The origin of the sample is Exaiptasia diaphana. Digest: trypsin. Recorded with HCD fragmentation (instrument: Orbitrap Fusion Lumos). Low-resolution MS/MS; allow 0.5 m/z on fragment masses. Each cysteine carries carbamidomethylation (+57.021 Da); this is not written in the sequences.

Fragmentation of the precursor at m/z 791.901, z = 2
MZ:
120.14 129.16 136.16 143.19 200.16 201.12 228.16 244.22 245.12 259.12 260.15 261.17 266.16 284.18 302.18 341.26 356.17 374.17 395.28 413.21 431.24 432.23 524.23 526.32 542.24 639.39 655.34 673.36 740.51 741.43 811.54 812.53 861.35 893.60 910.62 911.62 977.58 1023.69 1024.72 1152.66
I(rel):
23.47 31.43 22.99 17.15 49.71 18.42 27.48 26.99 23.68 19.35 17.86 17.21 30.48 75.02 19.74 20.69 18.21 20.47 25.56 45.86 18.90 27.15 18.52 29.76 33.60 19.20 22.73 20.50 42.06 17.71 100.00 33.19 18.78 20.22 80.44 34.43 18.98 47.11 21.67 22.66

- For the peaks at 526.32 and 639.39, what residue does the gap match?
  The spacing of 113.07 matches leucine or isoleucine (L/I), whose residue mass is 113.08.

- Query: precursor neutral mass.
  Take the m/z, subtract 1.00728, multiply what remains by 2, and you get 1581.787 Da.

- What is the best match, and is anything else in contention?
  EGDEELVATLLEHK
Posterior probability: 0.99

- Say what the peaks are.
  [(526.32, "y(4)"), (639.39, "y(5)"), (740.51, "y(6)"), (811.54, "y(7)"), (910.62, "y(8)"), (1023.69, "y(9)"), (302.18, "b(3)"), (431.24, "b(4)"), (673.36, "b(6)"), (129.16, "y(1)-H2O"), (266.16, "y(2)-H2O"), (395.28, "y(3)-H2O"), (893.60, "y(8)-NH3"), (542.24, "b(5)-H2O"), (655.34, "b(6)-H2O"), (284.18, "y(2) or b(3)-H2O"), (413.21, "y(3) or b(4)-H2O"), (1152.66, "y(10) or b(11)-H2O"), (741.43, "y(6) iso1"), (812.53, "y(7) iso1"), (911.62, "y(8) iso1"), (1024.72, "y(9) iso1")]

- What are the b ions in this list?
  b3, b4 and b6.